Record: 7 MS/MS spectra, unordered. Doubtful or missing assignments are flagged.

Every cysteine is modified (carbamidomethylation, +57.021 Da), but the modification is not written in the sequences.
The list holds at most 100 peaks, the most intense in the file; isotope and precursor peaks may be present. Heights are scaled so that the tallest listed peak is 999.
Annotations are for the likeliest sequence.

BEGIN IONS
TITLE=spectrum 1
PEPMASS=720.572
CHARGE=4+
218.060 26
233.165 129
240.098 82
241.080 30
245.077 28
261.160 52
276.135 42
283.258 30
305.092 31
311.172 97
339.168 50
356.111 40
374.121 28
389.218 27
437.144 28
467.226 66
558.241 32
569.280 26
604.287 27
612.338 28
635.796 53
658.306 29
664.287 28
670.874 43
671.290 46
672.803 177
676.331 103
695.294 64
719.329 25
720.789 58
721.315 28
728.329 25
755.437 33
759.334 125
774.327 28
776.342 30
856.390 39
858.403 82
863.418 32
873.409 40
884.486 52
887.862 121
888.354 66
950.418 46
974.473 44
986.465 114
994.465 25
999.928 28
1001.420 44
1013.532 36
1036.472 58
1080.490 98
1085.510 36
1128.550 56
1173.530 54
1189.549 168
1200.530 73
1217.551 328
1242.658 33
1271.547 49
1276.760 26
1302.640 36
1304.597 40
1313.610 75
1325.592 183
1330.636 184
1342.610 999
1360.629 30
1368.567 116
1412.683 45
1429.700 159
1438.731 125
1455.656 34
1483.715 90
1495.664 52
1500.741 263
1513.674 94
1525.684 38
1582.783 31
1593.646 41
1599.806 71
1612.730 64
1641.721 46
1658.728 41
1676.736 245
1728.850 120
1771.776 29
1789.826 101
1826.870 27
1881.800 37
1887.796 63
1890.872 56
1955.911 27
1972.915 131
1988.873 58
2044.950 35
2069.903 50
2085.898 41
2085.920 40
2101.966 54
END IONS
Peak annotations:
| m/z | ion |
|---|---|
| 676.331 | y5 |
| 1368.567 | y10 |
| 887.862 | y13++ +YEN |
| 1887.796 | y14 +L |
| 2085.898 | y16 +PT |
| 261.160 | b2 +IF |
| 389.218 | b3 +Q |
| 1036.472 | y8-H3PO4 |
| 1173.530 | y9-H3PO4 |
| 635.796 | y10-H3PO4++ |
| 1513.674 | y12-H3PO4 |
| 1593.646 | y12-H2O |
| 1676.736 | y13-H3PO4 |
| 1789.826 | y14-H3PO4 |
| 994.465 | y16-H3PO4++ |
| 2044.950 | y17-H3PO4 |
| 2101.966 | y18-H3PO4 |
| 974.473 | b10-H2O |
| 1890.872 | b17-H2O |
| 233.165 | a2 |
Proposed sequence: IFQGSFGGPTLYENPHYQS(+79.97)PNM(+15.99)HR(+6.02) [0.99]
Share of listed intensity explained: 20%

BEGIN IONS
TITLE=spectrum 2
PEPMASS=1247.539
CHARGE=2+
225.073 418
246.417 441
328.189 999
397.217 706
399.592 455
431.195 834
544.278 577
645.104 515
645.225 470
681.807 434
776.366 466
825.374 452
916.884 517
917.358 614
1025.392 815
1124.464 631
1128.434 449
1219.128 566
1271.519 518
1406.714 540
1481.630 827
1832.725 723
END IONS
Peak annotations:
| m/z | ion |
|---|---|
| 1025.392 | y10 |
| 1124.464 | y11 +V |
| 1271.519 | y12 +M(+15.99) |
| 1481.630 | y14 +PI |
| 1832.725 | y17 +PSS(+79.97) |
| 916.884 | y17++ |
| 328.189 | b3 +VDL |
Proposed sequence: VDLVSFPSS(+79.97)PIM(+15.99)VDNDSSGTSDK with an M+1 precursor [0.70] / VDLVSFPS(+79.97)SPIM(+15.99)VDNDSSGTSDK with an M+1 precursor [0.10]
Localization is not certain.

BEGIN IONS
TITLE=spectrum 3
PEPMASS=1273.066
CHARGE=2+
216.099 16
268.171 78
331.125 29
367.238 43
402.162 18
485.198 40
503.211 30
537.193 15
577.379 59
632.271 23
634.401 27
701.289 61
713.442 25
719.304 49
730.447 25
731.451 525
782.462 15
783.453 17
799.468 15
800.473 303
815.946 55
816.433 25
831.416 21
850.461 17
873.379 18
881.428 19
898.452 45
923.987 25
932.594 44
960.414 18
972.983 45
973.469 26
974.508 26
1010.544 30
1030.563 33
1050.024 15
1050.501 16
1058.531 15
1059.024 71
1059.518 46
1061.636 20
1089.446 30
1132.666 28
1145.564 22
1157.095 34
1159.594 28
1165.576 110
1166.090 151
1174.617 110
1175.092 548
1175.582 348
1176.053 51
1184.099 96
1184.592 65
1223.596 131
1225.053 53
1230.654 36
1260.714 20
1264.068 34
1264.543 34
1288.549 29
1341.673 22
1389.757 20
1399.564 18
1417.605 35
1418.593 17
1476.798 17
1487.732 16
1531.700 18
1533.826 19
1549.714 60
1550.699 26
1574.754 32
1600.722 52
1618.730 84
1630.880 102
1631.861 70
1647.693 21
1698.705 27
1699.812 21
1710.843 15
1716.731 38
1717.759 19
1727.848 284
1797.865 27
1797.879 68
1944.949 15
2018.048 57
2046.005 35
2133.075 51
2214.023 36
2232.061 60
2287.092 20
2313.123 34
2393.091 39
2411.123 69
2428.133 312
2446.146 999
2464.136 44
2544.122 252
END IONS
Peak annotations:
| m/z | ion |
|---|---|
| 268.171 | y2 +SR(+6.02) |
| 367.238 | y3 +V |
| 577.379 | y5 +PI |
| 634.401 | y6 +G |
| 731.451 | y7 +P |
| 898.452 | y8 +S(+79.97) |
| 1030.563 | y9 +K(+4.03) |
| 1159.594 | y10 +E |
| 1230.654 | y11 +A |
| 1487.732 | y13 +EQ |
| 1574.754 | y14 +S |
| 216.099 | b2 +SQ |
| 331.125 | b3 +D |
| 402.162 | b4 +A |
| 503.211 | b5 +T |
| 1647.693 | b15 |
| 713.442 | y7-H2O |
| 800.473 | y8-H3PO4 |
| 881.428 | y8-NH3 |
| 932.594 | y9-H3PO4 |
| 1061.636 | y10-H3PO4 |
| 1132.666 | y11-H3PO4 |
| 1260.714 | y12-H3PO4 |
| 1341.673 | y12-NH3 |
| 1389.757 | y13-H3PO4 |
| 1476.798 | y14-H3PO4 |
| 1533.826 | y15-H3PO4 |
| 1630.880 | y16-H3PO4 |
| 1710.843 | y16-H2O |
| 815.946 | y16-H3PO4++ |
| 1797.879 | y17-H3PO4 |
| 1944.949 | y18-H3PO4 |
| 972.983 | y18-H3PO4++ |
| 2046.005 | y19-H3PO4 |
| 1059.024 | y20-H3PO4++ |
| 2232.061 | y21-H3PO4 |
| 485.198 | b5-H2O |
| 632.271 | b6-H2O |
| 719.304 | b7-H3PO4 |
| 873.379 | b9-H3PO4 |
| 960.414 | b10-H3PO4 |
| 1089.446 | b11-H3PO4 |
| 1288.549 | b13-H3PO4 |
| 1417.605 | b14-H3PO4 |
| 1549.714 | b15-H3PO4 |
| 1716.731 | b16-H3PO4 |
| 1264.068 | precursor-H2O++ |
| 1264.543 | precursor-NH3++ |
| 1059.518 | y20-H3PO4++ iso1 |
Proposed sequence: SQDATFS(+79.97)PGSEQAEK(+4.03)S(+79.97)PGPIVSR(+6.02) [0.99]
Share of listed intensity explained: 35%

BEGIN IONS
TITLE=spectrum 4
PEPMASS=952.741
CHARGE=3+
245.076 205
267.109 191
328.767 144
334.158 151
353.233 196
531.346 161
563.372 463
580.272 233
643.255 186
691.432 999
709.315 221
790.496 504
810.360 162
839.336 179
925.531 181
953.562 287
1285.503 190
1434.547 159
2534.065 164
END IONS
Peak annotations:
| m/z | ion |
|---|---|
| 353.233 | y3 +TTK(+4.03) |
| 563.372 | y5 +PL |
| 691.432 | y7 +GA |
| 790.496 | y8 +V |
| 267.109 | b2 +HE |
| 580.272 | b5 +ELA |
| 709.315 | b6 +E |
| 1285.503 | b11-H3PO4 |
| 643.255 | b11-H3PO4++ |
| 245.076 | int. ED |
Proposed sequence: HEELAENYS(+79.97)DDFEDEYVGAPLTTK(+4.03) [0.90]
Share of listed intensity explained: 68%

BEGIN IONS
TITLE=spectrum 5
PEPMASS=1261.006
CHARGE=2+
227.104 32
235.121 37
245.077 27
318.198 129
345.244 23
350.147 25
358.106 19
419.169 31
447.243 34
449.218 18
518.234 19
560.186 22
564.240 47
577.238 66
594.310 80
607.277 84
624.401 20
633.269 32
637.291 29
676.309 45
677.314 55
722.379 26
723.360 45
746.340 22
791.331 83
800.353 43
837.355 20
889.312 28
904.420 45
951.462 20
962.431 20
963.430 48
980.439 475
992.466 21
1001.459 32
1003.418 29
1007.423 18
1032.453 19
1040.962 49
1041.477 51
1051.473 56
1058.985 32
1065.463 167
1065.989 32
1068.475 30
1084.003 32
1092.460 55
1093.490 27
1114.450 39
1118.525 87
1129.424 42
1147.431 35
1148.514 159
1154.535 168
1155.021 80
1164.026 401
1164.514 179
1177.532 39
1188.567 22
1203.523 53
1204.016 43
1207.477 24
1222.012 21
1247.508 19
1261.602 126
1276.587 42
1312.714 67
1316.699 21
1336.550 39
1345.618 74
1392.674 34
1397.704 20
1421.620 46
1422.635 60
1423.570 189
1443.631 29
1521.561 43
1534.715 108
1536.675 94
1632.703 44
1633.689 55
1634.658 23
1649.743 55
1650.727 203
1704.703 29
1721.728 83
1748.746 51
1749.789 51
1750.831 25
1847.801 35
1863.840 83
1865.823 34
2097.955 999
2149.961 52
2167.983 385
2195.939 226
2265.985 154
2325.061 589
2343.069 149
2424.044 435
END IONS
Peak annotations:
| m/z | ion |
|---|---|
| 318.198 | y2 +HR(+6.02) |
| 447.243 | y3 +E |
| 594.310 | y4 +F |
| 723.360 | y5 +E |
| 980.439 | y7 +PC |
| 1147.431 | y8 +S(+79.97) |
| 1632.703 | y12 |
| 2195.939 | y17 |
| 560.186 | b5 |
| 889.312 | b8 +DVD |
| 962.431 | y7-H2O |
| 1129.424 | y8-H2O |
| 1534.715 | y12-H3PO4 |
| 1649.743 | y13-H3PO4 |
| 1863.840 | y15-H3PO4 |
| 2097.955 | y17-H3PO4 |
| 577.238 | b6-H3PO4 |
| 676.309 | b7-H3PO4 |
| 791.331 | b8-H3PO4 |
| 904.420 | b9-H3PO4 |
| 1177.532 | b11-H3PO4 |
| 350.147 | int. PHD |
| 449.218 | int. PHDV |
| 564.240 | int. PHDVD |
Proposed sequence: S(+79.97)ASPHDVDLCLVS(+79.97)PCEFEHR(+6.02) [0.95] / SAS(+79.97)PHDVDLCLVS(+79.97)PCEFEHR(+6.02) [0.05]
Localization is not certain.
Share of listed intensity explained: 33%

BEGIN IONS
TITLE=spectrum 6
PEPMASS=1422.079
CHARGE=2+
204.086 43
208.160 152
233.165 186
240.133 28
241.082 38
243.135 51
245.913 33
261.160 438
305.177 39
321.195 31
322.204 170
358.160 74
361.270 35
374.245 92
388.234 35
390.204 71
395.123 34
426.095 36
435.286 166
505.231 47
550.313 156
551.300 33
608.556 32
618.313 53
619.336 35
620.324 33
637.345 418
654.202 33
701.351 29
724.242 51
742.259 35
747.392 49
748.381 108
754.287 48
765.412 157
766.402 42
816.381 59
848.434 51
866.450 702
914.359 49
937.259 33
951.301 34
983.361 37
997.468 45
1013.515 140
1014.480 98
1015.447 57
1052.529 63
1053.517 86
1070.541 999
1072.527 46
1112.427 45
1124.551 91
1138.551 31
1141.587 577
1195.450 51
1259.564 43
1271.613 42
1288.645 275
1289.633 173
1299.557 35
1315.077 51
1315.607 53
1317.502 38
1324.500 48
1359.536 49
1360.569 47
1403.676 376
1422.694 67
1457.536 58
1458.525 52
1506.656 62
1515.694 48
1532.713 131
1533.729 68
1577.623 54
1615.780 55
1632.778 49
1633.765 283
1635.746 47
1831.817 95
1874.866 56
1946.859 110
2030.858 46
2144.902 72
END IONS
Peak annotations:
| m/z | ion |
|---|---|
| 208.160 | y2 +GK(+4.03) |
| 322.204 | y3 +N |
| 435.286 | y4 +L |
| 550.313 | y5 +D |
| 637.345 | y6 +S |
| 765.412 | y7 +Q |
| 866.450 | y8 +T |
| 1013.515 | y9 +F |
| 1070.541 | y10 +G |
| 1141.587 | y11 +A |
| 1288.645 | y12 +F |
| 1403.676 | y13 +D |
| 1532.713 | y14 +E |
| 1633.765 | y15 +T |
| 261.160 | b2 +IF |
| 374.245 | b3 +I |
| 618.313 | b5 +ED |
| 914.359 | b7 +T(+79.97)D |
| 305.177 | y3-NH3 |
| 619.336 | y6-H2O |
| 620.324 | y6-NH3 |
| 747.392 | y7-H2O |
| 748.381 | y7-NH3 |
| 848.434 | y8-H2O |
| 1052.529 | y10-H2O |
| 1053.517 | y10-NH3 |
| 1124.551 | y11-NH3 |
| 1271.613 | y12-NH3 |
| 1515.694 | y14-NH3 |
| 1831.817 | y17-H3PO4 |
| 1946.859 | y18-H3PO4 |
| 701.351 | b6-H3PO4 |
| 816.381 | b7-H3PO4 |
| 1112.427 | b9-H3PO4 |
| 1457.536 | b12-H3PO4 |
| 233.165 | a2 |
| 243.135 | int. IE |
| 358.160 | int. IED |
| 390.204 | int. FIE |
| 505.231 | int. FIED |
| 1533.729 | y14 iso1 |
Proposed sequence: IFIEDT(+79.97)DS(+79.97)ETEDFAGFTQSDLNGK(+4.03) [0.99]
Share of listed intensity explained: 76%

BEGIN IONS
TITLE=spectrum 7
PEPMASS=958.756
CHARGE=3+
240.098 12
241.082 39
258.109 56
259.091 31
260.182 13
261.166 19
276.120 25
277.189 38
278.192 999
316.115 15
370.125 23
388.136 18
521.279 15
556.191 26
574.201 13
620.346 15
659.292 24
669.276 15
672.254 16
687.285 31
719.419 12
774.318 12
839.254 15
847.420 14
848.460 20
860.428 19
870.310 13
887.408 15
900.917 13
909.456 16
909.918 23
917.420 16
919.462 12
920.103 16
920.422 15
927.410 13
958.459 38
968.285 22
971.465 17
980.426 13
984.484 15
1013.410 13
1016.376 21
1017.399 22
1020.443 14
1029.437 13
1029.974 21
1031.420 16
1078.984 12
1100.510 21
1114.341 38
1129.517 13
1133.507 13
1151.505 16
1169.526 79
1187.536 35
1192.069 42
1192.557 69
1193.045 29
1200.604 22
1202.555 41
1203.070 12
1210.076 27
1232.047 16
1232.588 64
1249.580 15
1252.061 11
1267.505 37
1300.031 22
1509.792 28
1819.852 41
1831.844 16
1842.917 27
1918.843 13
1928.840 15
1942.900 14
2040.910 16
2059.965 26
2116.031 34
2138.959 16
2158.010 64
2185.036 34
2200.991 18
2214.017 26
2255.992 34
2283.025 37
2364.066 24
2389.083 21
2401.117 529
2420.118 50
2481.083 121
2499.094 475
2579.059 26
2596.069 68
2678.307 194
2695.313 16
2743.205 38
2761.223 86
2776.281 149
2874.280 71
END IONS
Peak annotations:
| m/z | ion |
|---|---|
| 278.192 | y2 +PR(+6.02) |
| 521.279 | y5 +GAD |
| 620.346 | y6 +V |
| 719.419 | y7 +V |
| 848.460 | y8 +E |
| 1509.792 | y14 |
| 1942.900 | y17 +EHS(+79.97) |
| 260.182 | y2-H2O |
| 261.166 | y2-NH3 |
| 1100.510 | b10-H3PO4 |
| 1267.505 | b11-H3PO4 |
| 1928.840 | b17-H3PO4 |
| 1029.437 | b18-H3PO4++ |
| 1078.984 | b19-H3PO4++ |
| 2255.992 | b20-H3PO4 |
| 1192.557 | b22-H3PO4++ |
| 2499.094 | b23-H3PO4 |
| 2579.059 | b23-H2O |
| 2874.280 | precursor |
Proposed sequence: S(+79.97)ESGTDLR(+6.02)EHS(+79.97)PSESEK(+4.03)EVVGADPR(+6.02) [0.65] / S(+79.97)ESGTDLR(+6.02)EHSPSES(+79.97)EK(+4.03)EVVGADPR(+6.02) [0.05] / SES(+79.97)GTDLR(+6.02)EHS(+79.97)PSESEK(+4.03)EVVGADPR(+6.02) [0.05] / S(+79.97)ESGTDLR(+6.02)EHSPS(+79.97)ESEK(+4.03)EVVGADPR(+6.02) [0.05]
Localization is not certain.

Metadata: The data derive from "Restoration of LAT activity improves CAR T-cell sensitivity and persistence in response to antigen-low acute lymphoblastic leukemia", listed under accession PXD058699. The sample was prepared from Homo sapiens. Cleaved with trypsin. Mass spectrometer: Q Exactive HF-X. Peaks come from MaxQuant's processed lists, in which most multiply charged fragments are given as 1+.